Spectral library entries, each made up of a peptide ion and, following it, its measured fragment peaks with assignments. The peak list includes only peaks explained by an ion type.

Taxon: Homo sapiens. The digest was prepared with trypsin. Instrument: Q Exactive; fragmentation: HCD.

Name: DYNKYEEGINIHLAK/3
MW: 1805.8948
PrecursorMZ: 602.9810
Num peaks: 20
129.104 498 y1-H2O
130.088 171 y1-NH3
136.078 360 Y immonium
147.115 294 y1
201.127 130 y2-NH3
218.152 236 y2
243.148 172 NK internal
251.105 999 a2
251.155 158 IH internal
279.097 146 b2
331.242 178 y3
365.197 175 NIH internal
468.299 363 y4
478.285 156 INIH internal
581.389 174 y5
684.304 108 b5
695.428 693 y6
813.352 168 b6
994.576 113 y9
999.421 271 b8
Assignment confidence: firm

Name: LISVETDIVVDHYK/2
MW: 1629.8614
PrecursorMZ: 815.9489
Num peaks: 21
129.104 281 y1-H2O
136.078 130 Y immonium
147.115 203 y1
159.115 214 SV-CO internal
187.110 156 SV internal
199.183 999 a2
201.124 108 IS internal
227.179 460 b2
229.122 113 VE internal
296.201 260 b3-H2O
314.211 217 b3
447.239 188 y3
562.264 180 y4
661.335 195 y5
760.413 287 y6
873.494 196 y7
988.514 214 y8
1089.571 318 y9
1218.619 355 y10
1317.675 107 y11
1404.713 454 y12
Assignment confidence: firm

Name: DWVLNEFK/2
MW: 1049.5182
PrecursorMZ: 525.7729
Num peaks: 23
84.082 119 K-NH3 immonium
86.097 607 L/I immonium
88.040 68 a1
120.082 197 F immonium
129.103 141 y1-H2O
130.088 65 y1-NH3
147.115 154 y1
159.093 124 W immonium
185.166 82 VL-CO internal
213.163 55 VL internal
228.137 64 LN internal
274.122 999 a2
284.106 273 b2-H2O
294.185 263 y2
302.116 655 b2
327.207 52 VLN internal
401.186 60 b3
405.222 70 y3-H2O
423.231 57 y3
520.250 64 y4-NH3
537.277 228 y4
650.361 495 y5
749.427 579 y6
Assignment confidence: firm